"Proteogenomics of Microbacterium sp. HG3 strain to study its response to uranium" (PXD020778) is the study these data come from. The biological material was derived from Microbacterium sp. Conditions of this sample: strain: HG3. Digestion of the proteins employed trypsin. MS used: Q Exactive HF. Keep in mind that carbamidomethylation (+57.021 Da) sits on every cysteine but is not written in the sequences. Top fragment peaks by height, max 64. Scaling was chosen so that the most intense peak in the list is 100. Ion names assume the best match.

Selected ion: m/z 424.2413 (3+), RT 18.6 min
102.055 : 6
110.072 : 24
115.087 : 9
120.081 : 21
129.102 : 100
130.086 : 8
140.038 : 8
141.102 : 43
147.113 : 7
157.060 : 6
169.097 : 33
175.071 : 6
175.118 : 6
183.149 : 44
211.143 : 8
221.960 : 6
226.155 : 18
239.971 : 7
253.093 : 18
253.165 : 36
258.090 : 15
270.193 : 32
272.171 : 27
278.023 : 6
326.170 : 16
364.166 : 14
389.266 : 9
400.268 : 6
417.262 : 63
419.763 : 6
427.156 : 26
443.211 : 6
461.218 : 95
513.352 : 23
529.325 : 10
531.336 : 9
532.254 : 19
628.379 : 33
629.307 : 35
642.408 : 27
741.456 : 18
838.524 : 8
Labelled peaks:
147.113 y1
364.166 y3
461.218 y4
532.254 y5
629.307 y6
270.193 b2
417.262 b3
642.408 b5
129.102 y1-H2O
130.086 y1-NH3
253.165 b2-NH3
389.266 a3
529.325 RFPK internal
120.081 imm. F
First choice: LRFPKPAPCGK 0.99
PTMs: only the fixed ones | Elemental formula: C58H95N17O13S | Precursor mass error: +0.4 ppm | Cleavages seen: 7 of 10 | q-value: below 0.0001 | Neutral mass: 1269.702 Da | Residues the ladder does not order: L1-R2, P4-K5, C9-G10